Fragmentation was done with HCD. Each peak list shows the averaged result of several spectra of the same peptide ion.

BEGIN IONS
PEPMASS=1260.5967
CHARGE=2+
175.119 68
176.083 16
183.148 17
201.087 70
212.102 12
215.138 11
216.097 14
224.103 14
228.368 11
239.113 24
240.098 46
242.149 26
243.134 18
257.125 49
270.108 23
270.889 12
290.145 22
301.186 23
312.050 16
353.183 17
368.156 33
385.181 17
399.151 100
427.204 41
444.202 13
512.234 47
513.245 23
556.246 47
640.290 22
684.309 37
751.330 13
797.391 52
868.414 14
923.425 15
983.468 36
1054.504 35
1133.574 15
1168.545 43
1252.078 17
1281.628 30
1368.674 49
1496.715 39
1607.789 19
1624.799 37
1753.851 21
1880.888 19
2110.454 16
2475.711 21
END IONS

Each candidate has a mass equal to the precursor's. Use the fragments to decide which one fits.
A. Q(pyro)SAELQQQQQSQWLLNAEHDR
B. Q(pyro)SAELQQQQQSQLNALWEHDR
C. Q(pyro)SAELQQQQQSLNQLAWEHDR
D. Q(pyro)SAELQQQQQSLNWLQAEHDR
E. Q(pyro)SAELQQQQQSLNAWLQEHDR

E. Match counts for b and y ions: 13 for A, 13 for B, 15 for C, 16 for D and 18 for E.

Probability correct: 0.99
Matched peaks:
175.119 y1
290.145 y2
427.204 y3
556.246 y4
684.309 y5
797.391 y6
983.468 y7
1054.504 y8
1168.545 y9
1281.628 y10
1368.674 y11
1496.715 y12
1624.799 y13
1880.888 y15
270.108 b3
399.151 b4
512.234 b5
640.290 b6
868.414 y14-17^2
751.330 b7-17
1252.078 prec-17^2
201.087 int(AE)
215.138 int(EL-28)
216.097 int(QS)
242.149 int(LQ)
243.134 int(EL)
257.125 int(QQ)
385.181 int(QQQ)
513.245 int(QQQQ)